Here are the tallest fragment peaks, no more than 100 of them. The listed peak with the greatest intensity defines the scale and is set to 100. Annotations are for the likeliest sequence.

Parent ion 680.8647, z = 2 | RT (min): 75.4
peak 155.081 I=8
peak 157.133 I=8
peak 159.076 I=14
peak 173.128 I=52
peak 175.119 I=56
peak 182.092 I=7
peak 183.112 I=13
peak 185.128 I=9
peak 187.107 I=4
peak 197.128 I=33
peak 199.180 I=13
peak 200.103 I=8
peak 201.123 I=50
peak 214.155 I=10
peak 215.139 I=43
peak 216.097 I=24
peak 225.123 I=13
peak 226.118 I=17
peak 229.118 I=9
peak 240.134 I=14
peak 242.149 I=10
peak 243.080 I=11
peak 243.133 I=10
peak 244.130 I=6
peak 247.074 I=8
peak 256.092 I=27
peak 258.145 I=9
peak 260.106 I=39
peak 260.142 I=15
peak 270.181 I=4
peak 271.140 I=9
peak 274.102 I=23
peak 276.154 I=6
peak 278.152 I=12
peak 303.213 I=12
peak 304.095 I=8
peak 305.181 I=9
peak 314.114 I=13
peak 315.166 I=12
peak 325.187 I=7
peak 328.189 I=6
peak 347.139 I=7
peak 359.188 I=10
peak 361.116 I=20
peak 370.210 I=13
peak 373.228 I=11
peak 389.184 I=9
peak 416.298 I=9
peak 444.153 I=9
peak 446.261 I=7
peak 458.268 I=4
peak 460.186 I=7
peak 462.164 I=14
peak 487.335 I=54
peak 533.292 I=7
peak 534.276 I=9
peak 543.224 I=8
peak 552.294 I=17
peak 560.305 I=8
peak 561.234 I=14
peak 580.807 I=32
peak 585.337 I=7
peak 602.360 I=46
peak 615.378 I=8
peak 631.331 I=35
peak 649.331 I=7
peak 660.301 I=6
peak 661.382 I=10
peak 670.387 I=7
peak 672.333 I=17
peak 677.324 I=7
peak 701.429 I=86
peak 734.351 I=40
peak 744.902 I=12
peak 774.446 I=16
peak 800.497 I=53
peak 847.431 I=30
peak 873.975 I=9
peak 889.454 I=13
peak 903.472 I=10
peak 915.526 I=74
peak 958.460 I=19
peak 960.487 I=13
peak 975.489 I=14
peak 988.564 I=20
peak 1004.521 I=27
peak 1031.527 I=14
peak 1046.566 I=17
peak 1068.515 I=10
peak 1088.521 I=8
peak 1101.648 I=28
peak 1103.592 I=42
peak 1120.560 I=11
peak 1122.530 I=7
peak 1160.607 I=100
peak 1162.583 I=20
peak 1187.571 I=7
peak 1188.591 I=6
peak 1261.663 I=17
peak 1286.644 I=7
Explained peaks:
175.119 y1
303.213 y2
416.298 y3
487.335 y4
602.360 y5
701.429 y6
800.497 y7
915.526 y8
458.268 y8++
1046.566 y9
1103.592 y10
552.294 y10++
1160.607 y11
580.807 y11++
1261.663 y12
631.331 y12++
201.123 b2
258.145 b3
315.166 b4
561.234 b6
660.301 b7
585.337 y5-NH3
183.112 b2-H2O
240.134 b3-H2O
543.224 b6-H2O
173.128 a2
157.133 internal-AI-CO
159.076 internal-TG
185.128 internal-AI
216.097 internal-TGG
247.074 internal-MD
304.095 internal-GMD
347.139 internal-TGGM
361.116 internal-GGMD
Interpretation: VTGGMDVVDAIKR
Posterior probability: 99%
Other possibilities: none close
Modified residues: none
Molecular formula: C57H101N17O19S
Backbone bonds with an ion: 12 of 12
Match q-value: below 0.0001
Protein: Peptidyl-prolyl cis-trans isomerase (SPO2233, Q5LR96)
Taxon: Ruegeria pomeroyi
Observed mass: 1359.715 Da
Residues the ladder does not order: none
Likely co-fragmented peptide: MQVTETLNEGLK [z=2] - b2 260.106, y4 446.261, y5 560.305, y8 903.472, y9 1004.521

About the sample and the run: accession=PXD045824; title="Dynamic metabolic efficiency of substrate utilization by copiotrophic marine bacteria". The study's record names Alteromonas macleodii and Ruegeria pomeroyi DSS-3. Experimental condition: strain: DSS-3; material: cells; medium: acetate. For digestion, trypsin was used. The instrument in this experiment was Orbitrap Fusion.